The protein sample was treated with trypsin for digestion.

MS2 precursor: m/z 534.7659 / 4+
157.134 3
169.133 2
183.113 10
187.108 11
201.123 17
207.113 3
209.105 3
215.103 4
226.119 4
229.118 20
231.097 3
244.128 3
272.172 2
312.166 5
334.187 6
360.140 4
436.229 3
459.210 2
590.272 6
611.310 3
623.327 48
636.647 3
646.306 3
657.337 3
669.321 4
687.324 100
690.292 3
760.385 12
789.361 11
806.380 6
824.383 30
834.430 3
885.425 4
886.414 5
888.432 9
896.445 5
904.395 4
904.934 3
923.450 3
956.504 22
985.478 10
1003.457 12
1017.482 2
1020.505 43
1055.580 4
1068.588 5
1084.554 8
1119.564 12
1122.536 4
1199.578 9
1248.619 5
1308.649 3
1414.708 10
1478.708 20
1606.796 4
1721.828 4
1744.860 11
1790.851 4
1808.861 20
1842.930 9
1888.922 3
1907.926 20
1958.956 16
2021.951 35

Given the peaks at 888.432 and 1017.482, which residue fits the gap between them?
Difference 129.050, in line with glutamate (E) (residue mass 129.043).

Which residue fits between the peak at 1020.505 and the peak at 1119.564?
It works out to 99.059, which fits valine (V) (residue mass 99.068).

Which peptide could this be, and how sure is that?
1) IDVSDKTEEVPVHPGM[+15.9949]NPR	0.99

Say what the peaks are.
687.324 → y6
623.327 → y6-CH4SO
1020.505 → y9
824.383 → y7
956.504 → y9-CH4SO
1808.861 → y16
1907.926 → y17
229.118 → b2
1478.708 → y13
201.123 → a2
1958.956 → y18-CH4SO
1119.564 → y10
760.385 → y7-CH4SO
1744.860 → y16-CH4SO
187.108 → internal VS
1414.708 → y13-CH4SO
888.432 → b8
590.272 → y5
334.187 → internal PVH
1248.619 → y11
215.103 → internal DV
360.140 → internal TEE
1606.796 → y14
1721.828 → y15
1790.851 → y16-H2O
1055.580 → y10-CH4SO
244.128 → internal DK
636.647 → y17³⁺
904.934 → y16²⁺
231.097 → internal TE
923.450 → y8
1017.482 → b9
272.172 → y2
459.210 → internal TEEV

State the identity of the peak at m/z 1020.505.
The ion observed at m/z 1020.505 is y9. It represents the last 9 residues (PVHPGMNPR), charge 1+.

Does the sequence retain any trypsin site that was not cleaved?
1 found, after K6.

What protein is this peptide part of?
Uncharacterized protein (SMACR_08204, A0A8S8ZES2), residues 601 to 619.

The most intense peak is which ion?
You are looking at y6 at m/z 687.324, which corresponds to the last 6 residues (PGMNPR), charge 1+.